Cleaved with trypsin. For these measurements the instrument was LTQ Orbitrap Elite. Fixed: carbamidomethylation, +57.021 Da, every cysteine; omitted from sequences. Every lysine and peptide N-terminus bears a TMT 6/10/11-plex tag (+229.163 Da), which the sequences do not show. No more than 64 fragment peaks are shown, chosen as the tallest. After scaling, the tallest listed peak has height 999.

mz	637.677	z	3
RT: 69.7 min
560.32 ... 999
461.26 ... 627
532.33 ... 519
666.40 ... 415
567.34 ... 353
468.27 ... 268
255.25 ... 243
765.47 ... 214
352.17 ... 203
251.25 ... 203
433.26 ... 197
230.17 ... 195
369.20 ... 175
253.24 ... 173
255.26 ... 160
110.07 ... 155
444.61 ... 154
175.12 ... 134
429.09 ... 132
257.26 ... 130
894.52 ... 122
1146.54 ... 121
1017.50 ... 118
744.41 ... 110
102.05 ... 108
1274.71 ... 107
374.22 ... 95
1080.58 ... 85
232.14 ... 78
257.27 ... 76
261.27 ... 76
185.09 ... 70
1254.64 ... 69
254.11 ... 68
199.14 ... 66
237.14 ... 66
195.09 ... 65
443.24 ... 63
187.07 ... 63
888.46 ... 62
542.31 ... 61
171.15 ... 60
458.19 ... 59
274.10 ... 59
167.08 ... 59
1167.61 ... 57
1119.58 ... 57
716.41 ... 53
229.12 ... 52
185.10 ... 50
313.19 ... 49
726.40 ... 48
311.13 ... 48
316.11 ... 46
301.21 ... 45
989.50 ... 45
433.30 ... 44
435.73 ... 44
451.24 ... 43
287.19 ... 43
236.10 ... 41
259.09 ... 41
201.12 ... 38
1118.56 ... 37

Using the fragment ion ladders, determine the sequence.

Precursor record: m/z 637.677 | charge 3+ | neutral mass 1910.009 Da.

y series read C-terminus first; origin at water plus a proton (19.018):
y1 175.12: +156.10 = R
y2 232.14: +57.02 = G
y3 369.20: +137.06 = H
y4 468.27: +99.07 = V
y5 567.34: +99.07 = V
y6 666.40: +99.06 = V
y7 765.47: +99.07 = V
y8 894.52: +129.05 = E
y 1080.58: +186.06 = possibly W, or A + D, or E + G
y 1167.61: +87.03 = S
y 1254.64: +87.03 = S
Difference between MH+ and the last y ion: 656.38 = an unread stretch

From the N-terminus, the b series, with one proton (1.007) as its origin:
b1 287.19: +286.18 = G with the terminal +229.16
b2 374.22: +87.03 = S
b3 461.26: +87.04 = S
b4 560.32: +99.06 = V
b6 744.41: +184.09 = possibly P + S
b8 888.46: +144.05 = possibly G + S
b9 1017.50: +129.04 = E
b10 1146.54: +129.04 = E

b 560.32 plus y 1254.64 differs from the neutral mass plus two protons by 97.06 = P
b 888.46 plus y 1080.58 differs from the neutral mass plus two protons by 57.02 = G

The matching peptide is GSSVPSSGEEVVVVHGR; 1910.006 Da is its calculated mass.

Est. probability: 0.99
Marked peaks: b4 = 560.32 | b3 = 461.26 | a4 = 532.33 | y6 = 666.40 | y5 = 567.34 | y4 = 468.27 | y7 = 765.47 | y3-NH3 = 352.17 | a3 = 433.26 | whole tag = 230.17 | y3 = 369.20 | Imm-H = 110.07 | y1 = 175.12 | y8 = 894.52 | b10 = 1146.54 | b9 = 1017.50 | b6 = 744.41 | Imm-E = 102.05 | b2 = 374.22 | y10 = 1080.58 | y2 = 232.14 | internal-PS = 185.09 | y12 = 1254.64 | internal-VV = 199.14 | internal-VH = 237.14 | internal-HG = 195.09 | b3-H2O = 443.24 | internal-GE = 187.07 | b8 = 888.46 | b4-H2O = 542.31 | internal-VV-CO = 171.15 | internal-PSSGE = 458.19 | internal-SGE = 274.10 | internal-PS-H2O = 167.08 | y11 = 1167.61 | a6 = 716.41 | internal-EV = 229.12 | y3 2+ = 185.10 | b6-H2O = 726.40 | internal-GEE = 316.11 | a9 = 989.50 | y4-NH3 = 451.24 | b1 = 287.19 | internal-EE = 259.09 | internal-EV-CO = 201.12